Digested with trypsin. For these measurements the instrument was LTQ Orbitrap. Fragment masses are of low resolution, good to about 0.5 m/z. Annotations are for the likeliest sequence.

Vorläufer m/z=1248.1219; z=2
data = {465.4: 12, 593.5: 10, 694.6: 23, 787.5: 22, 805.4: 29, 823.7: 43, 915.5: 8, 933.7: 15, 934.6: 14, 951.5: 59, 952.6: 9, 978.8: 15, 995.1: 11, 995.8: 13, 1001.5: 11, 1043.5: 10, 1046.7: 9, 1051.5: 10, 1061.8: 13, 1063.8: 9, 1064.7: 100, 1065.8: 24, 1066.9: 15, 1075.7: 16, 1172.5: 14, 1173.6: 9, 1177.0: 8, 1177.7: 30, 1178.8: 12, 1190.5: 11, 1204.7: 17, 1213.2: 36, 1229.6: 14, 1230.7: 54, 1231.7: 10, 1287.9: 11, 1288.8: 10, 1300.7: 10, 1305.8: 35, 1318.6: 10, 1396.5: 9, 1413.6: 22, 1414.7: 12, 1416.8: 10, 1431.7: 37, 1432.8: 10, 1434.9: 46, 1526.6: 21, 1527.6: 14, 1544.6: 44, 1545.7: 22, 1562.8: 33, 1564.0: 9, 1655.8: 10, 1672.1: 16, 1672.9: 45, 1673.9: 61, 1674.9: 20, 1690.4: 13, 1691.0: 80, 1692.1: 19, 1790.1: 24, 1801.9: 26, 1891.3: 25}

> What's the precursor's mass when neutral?
The value is 2494.229 Da, the product of (m/z − 1.00728) and 2.

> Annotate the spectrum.
465.4 is y4 | 593.5 is y5 | 694.6 is y6 | 823.7 is y7 | 951.5 is y8 | 1064.7 is y9 | 1177.7 is y10 | 1305.8 is y11 | 1434.9 is y12 | 1562.8 is y13 | 1691.0 is y14 | 1790.1 is y15 | 1891.3 is y16 | 1075.7 is y18^2 | 1204.7 is y20^2 | 805.4 is b7 | 1190.5 is b10 | 1318.6 is b11 | 1431.7 is b12 | 1544.6 is b13 | 1672.9 is b14 | 1801.9 is b15 | 1046.7 is y9-H2O | 1287.9 is y11-H2O | 1416.8 is y12-H2O | 787.5 is b7-H2O | 915.5 is b8-H2O | 1043.5 is b9-H2O | 1172.5 is b10-H2O | 1300.7 is b11-H2O | 1413.6 is b12-H2O | 1655.8 is b14-NH3 | 933.7 is b8 or y8-H2O | 952.6 is y8 isotope | 1065.8 is y9 isotope | 1173.6 is b10-H2O isotope | 1178.8 is y10 isotope | 1288.8 is y11-H2O isotope | 1432.8 is b12 isotope | 1545.7 is b13 isotope | 1564.0 is y13 isotope | 1692.1 is y14 isotope

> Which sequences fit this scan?
SEEMQTVQQEQILQETQALQK[+6.0201] [high]

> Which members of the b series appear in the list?
b7, b10, b11, b12, b13, b14 and b15.

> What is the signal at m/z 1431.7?
The ion observed at m/z 1431.7 is b12. It represents the first 12 residues (SEEMQTVQQEQI), charge 1+.